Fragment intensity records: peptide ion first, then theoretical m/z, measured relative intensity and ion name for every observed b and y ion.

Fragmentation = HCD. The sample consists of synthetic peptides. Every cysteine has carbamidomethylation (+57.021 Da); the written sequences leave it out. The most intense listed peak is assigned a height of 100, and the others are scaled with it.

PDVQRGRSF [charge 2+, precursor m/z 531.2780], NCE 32
166.086 4 y1
213.087 13 b2
253.118 2 y2
312.155 3 b3
405.222 11 b7^2
425.238 100 y7^2
448.738 5 b8^2
466.241 7 y4
482.752 6 y8^2

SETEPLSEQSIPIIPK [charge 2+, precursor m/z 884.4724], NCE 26
147.113 2 y1
217.082 14 b2
244.166 75 y2
318.130 12 b3
357.250 15 y3
447.172 14 b4
544.225 3 b5
567.386 87 y5
657.309 8 b6
661.390 100 y12^2
680.471 6 y6
725.911 4 y13^2
744.341 4 b7
767.503 10 y7
776.435 2 y14^2
873.384 5 b8
895.561 12 y8
1001.442 5 b9
1024.604 13 y9
1088.474 4 b10
1111.636 25 y10
1201.558 12 b11
1224.720 5 y11
1321.773 63 y12
1411.695 2 b13
1450.815 3 y13
1524.779 3 b14
1551.863 2 y14

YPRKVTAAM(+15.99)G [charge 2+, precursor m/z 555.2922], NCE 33
223.075 78 y2
294.112 33 y3
408.740 15 b7^2
417.224 15 b3
444.259 58 b8^2
473.761 20 y9^2
517.776 38 b9^2
644.388 30 b5
693.360 8 y7
745.436 18 b6
816.473 58 b7
887.510 100 b8

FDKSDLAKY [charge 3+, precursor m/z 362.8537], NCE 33
182.081 60 y1
263.103 5 b2
297.132 6 b5^2
310.176 100 y2
381.213 51 y3
391.198 7 b3
412.729 9 y7^2
470.243 14 y8^2
478.230 11 b4
494.297 15 y4
593.257 29 b5
609.324 13 y5
696.356 42 y6
706.341 5 b6